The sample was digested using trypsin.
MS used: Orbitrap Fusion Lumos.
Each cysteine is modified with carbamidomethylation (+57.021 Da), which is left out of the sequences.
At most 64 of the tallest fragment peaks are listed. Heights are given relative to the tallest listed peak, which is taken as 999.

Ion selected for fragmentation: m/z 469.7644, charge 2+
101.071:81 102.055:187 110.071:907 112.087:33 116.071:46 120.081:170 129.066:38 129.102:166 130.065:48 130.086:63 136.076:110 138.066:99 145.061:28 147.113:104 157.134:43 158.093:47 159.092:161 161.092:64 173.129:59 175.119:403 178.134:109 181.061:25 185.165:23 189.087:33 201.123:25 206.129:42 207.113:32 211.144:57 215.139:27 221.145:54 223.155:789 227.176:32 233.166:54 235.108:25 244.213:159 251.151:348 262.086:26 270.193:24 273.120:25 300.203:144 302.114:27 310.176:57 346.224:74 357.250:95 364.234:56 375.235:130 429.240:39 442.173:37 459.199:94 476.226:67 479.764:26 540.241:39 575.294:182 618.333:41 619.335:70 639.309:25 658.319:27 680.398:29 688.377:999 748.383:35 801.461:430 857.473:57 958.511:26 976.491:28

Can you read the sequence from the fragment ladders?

In neutral form, the 2+ precursor at m/z 469.7644 has a mass of 937.514 Da.

y series, reading in from the C-terminus, initial value water plus a proton (19.018):
y1 175.119: +156.101 = R
y3 476.226: +301.107 = a mass that would fit D + W
y4 575.294: +99.068 = V
y5 688.377: +113.083 = L/I
y6 801.461: +113.084 = L/I
Remaining mass between the last y ion and MH+: 137.06 = H

b series from the N-terminal end, starting value H+ (1.007):
b2 251.151: +250.144 = a mass that would fit H + L/I
b3 364.234: +113.083 = L/I

So far the sequence reads HLLV[301.107 Da]R, with masses in place of the unread parts. L stands for leucine or isoleucine, which have the same mass.

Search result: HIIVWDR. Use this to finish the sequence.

WD weighs 301.106, for the gap of 301.107.
The peptide's calculated mass is 937.513 Da.

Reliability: very high
Fragment matches: 110.071 is Imm-H, 112.087 is Imm-R-17, 158.093 is y1-17, 159.092 is Imm-W, 175.119 is y1, 223.155 is a2, 227.176 is internal II, 251.151 is b2, 273.120 is y2-17, 302.114 is internal WD, 346.224 is b3-18, 364.234 is b3, 459.199 is y3-17, 476.226 is y3, 575.294 is y4, 688.377 is y5, 801.461 is y6